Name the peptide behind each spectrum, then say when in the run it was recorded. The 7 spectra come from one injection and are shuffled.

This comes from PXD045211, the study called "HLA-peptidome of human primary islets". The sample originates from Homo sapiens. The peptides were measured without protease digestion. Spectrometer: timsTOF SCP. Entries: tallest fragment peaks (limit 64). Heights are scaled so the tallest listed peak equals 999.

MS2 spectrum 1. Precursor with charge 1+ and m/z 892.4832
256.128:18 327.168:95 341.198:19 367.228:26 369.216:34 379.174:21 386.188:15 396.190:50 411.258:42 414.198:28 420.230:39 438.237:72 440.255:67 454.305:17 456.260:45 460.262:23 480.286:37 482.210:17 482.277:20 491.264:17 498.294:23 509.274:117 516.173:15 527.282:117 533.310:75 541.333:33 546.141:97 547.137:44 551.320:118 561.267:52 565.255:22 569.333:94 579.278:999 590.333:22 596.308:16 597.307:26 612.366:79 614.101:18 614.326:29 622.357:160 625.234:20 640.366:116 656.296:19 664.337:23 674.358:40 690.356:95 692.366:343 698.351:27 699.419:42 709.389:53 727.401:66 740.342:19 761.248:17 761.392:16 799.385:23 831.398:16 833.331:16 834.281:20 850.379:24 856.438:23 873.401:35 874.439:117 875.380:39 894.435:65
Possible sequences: {"ISLPSAASF": "90%", "LSPLSAASF": "5%"}
The evidence is split between these peptides.
Interpreted peaks, assuming the first: int(PSA) 256.13, int(PSAA) 327.17, int(LPSA) 369.22, b4 411.26, int(PSAAS) 414.20, b5-H2O 480.29, b5 498.29, a6 541.33, b6-H2O 551.32, y6-H2O 561.27, b6 569.33, y6 579.28, a7 612.37, b7-H2O 622.36, b7 640.37, y7-H2O 674.36, y7 692.37, b8-H2O 709.39, b8 727.40, y8-H2O 761.39
Retention time: 55.3 min

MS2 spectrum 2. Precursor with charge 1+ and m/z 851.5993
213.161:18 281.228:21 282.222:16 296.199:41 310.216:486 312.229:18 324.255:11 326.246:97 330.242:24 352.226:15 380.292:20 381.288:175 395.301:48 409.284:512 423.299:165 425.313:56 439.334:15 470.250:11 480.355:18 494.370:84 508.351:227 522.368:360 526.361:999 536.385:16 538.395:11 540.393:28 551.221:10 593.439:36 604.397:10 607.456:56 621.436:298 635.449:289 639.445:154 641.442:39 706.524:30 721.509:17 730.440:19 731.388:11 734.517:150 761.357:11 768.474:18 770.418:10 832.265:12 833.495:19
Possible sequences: {"LVIPVVVL": "99%"}
Interpreted peaks: b2 213.16, int(PVV) 296.20, int(VIP) 310.22, y3-H2O 312.23, b3 326.25, y3 330.24, a4 395.30, int(VIPV) 409.28, b4 423.30, a5 494.37, b5 522.37, y5 526.36, a6 593.44, b6 621.44, y6 639.45
Retention time: 72.2 min

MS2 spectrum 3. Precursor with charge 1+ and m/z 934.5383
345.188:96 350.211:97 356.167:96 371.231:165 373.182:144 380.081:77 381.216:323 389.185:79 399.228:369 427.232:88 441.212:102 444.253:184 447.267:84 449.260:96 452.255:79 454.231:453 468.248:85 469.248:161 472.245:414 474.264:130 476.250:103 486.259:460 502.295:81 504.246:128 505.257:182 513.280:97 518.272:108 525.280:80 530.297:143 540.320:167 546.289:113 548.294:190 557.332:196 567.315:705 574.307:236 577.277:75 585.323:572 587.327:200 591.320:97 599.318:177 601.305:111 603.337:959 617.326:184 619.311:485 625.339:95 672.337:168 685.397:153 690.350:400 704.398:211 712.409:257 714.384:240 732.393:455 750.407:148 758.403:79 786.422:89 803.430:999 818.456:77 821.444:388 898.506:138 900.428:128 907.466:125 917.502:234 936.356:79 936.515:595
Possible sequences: {"IPTSSVFAL": "99%"}
Interpreted peaks: y3 350.21, a4 371.23, b4-H2O 381.22, b4 399.23, b5-H2O 468.25, int(PTSSV) 472.25, b5 486.26, a6 557.33, b6-H2O 567.32, b6 585.32, int(PTSSVF) 619.31, a7 704.40, b7-H2O 714.38, b7 732.39, b8 803.43, y8 821.44, p-NH3 917.50
Retention time: 60.7 min

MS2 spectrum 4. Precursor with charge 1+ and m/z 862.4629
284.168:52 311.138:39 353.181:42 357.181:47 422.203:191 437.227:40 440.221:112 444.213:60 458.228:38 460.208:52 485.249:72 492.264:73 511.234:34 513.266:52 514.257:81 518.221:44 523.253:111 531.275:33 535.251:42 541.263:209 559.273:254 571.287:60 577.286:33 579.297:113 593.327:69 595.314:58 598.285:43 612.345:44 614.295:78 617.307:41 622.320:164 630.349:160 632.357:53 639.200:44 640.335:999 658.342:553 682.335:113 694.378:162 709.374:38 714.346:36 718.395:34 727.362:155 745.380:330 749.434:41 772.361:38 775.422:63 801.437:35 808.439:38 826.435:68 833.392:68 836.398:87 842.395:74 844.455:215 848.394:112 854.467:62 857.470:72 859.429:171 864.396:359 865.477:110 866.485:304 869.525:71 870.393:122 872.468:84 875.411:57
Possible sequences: {"SPVSSTVSV": "99%"}
Interpreted peaks: b3 284.17, b4-H2O 353.18, b5-H2O 440.22, b5 458.23, y5 492.26, a6 531.28, b6-H2O 541.26, b6 559.27, y6 579.30, a7 630.35, b7-H2O 640.34, b7 658.34, b8-H2O 727.36, b8 745.38, y8 775.42, p-H2O 844.46
Retention time: 31.7 min

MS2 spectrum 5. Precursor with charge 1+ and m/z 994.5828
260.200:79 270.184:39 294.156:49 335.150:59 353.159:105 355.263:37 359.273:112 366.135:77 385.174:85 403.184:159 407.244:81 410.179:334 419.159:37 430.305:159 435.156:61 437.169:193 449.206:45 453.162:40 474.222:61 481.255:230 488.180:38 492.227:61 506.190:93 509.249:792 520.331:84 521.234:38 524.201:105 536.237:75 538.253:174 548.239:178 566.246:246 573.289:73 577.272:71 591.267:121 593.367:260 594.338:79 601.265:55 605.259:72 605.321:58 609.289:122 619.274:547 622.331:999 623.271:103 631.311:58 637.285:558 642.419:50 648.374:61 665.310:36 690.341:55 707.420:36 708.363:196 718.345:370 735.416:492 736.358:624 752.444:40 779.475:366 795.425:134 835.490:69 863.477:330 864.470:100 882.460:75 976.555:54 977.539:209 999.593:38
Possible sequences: {"SQHGVIIQL": "99%"}
Interpreted peaks: int(GVI) 270.18, int(HGV) 294.16, b3 353.16, int(HGVI) 407.24, b4 410.18, a5 481.26, b5-NH3 492.23, b5 509.25, a6 594.34, b6 622.33, y6 642.42, a7 707.42, b7 735.42, y7 779.48, a8 835.49, b8 863.48, b8 isotope 864.47, p-H2O 976.56, p-NH3 977.54
Retention time: 41.9 min

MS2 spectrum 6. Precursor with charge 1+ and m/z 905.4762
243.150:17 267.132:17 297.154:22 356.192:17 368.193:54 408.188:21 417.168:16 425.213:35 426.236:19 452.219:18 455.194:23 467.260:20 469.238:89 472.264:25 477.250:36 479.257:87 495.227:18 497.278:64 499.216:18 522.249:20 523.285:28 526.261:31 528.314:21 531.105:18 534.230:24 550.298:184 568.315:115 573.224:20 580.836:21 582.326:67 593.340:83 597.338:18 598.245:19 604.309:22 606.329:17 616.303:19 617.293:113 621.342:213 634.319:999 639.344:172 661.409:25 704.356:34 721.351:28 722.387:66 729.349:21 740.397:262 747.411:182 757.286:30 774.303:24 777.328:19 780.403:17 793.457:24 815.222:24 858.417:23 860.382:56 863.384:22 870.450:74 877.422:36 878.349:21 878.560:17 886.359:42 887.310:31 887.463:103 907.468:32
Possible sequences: {"ASLPQAATF": "99%"}
Interpreted peaks: y2 267.13, int(PQA) 297.15, int(PQAA) 368.19, int(SLPQ) 426.24, int(PQAAT) 469.24, b5-H2O 479.26, b5 497.28, b6-H2O 550.30, b6 568.32, y6-H2O 616.30, y6-NH3 617.29, b7-H2O 621.34, y6 634.32, b7 639.34, b8-H2O 722.39, b8 740.40, y7 747.41, p-H2O 887.46
Retention time: 43.9 min

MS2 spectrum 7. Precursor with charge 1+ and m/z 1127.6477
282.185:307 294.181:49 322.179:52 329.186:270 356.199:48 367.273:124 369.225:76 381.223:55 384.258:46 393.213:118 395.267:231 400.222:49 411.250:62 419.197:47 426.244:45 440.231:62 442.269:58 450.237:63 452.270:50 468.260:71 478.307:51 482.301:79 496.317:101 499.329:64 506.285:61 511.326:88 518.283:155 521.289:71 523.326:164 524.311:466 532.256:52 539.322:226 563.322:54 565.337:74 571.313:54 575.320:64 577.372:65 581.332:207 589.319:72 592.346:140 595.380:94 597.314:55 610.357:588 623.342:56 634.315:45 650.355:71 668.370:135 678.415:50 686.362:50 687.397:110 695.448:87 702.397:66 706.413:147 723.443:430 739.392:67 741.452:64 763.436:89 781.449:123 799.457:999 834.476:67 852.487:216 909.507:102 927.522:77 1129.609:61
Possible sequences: {"SLQPLALEGSL": "99%"}
Interpreted peaks: int(PLA) 282.19, b3 329.19, int(PLAL) 395.27, a5 511.33, y5 518.28, int(PLALE) 524.31, b5 539.32, y6-H2O 571.31, int(PLALEG) 581.33, y6 589.32, b6-H2O 592.35, b6 610.36, a7 695.45, y7 702.40, b7-NH3 706.41, b7 723.44, y8-H2O 781.45, y8 799.46, b8-H2O 834.48, b8 852.49, b9 909.51, y9 927.52
Retention time: 61.6 min